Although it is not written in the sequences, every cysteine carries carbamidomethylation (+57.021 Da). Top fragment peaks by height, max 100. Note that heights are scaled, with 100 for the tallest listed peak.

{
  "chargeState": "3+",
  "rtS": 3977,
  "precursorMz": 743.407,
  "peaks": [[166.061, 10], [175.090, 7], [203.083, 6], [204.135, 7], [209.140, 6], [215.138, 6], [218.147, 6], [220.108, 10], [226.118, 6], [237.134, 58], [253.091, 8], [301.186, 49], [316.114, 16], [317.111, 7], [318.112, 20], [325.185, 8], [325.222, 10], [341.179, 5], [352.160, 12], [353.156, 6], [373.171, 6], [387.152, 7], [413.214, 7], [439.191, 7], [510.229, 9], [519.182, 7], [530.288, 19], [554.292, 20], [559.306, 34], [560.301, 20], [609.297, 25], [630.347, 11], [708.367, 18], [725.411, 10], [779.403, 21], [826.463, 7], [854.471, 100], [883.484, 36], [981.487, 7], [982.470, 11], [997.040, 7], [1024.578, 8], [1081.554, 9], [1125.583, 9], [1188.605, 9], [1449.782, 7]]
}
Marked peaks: 559.306 is y5 | 630.347 is y6 +A | 826.463 is y8 +PV | 883.484 is y9 +G | 1125.583 is y11 +NQ | 725.411 is y14(2+) +PVK | 237.134 is b2 +VH | 352.160 is b3 +D | 439.191 is b4 +S | 510.229 is b5 +A | 609.297 is b6 +V | 708.367 is b7 +V | 779.403 is b8 +A | 554.292 is y11-H2O(2+) | 209.140 is a2 | 253.091 is internal HD | 325.185 is internal GPVA | 325.222 is internal PVK | 373.171 is internal DSAV
Suggested sequence: VHDSAVVAPVKNQGPVAPESVK - 99%
Modifications: none
Elemental formula: C98H162N28O31
Explained intensity: 46%
Bonds covered: 12 of 21
Precursor neutral mass: 2227.199 Da
Residues whose order the peaks leave open: V1-H2, P9-K11, N12-Q13, P15-V16, P18-K22

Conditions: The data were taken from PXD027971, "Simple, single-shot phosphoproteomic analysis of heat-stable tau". Species listed for the study: Macaca mulatta and Rattus norvegicus. The study develops an antibody-free, single-shot LC-MS/MS method to profile phosphorylation across the whole heat-stable tau protein, first in young versus aged rat frontal cortex and then in rhesus macaque prefrontal cortex. Macaques of different ages, young (<18 years) and aged (>18 years), including an aged animal with known low tau phosphorylation, were analysed. Each sample was run as total lysate and after TiO2 phosphopeptide enrichment, using either DTT or TCEP reduction. Peptides were generated by digestion with trypsin. The measurements were made on Q Exactive.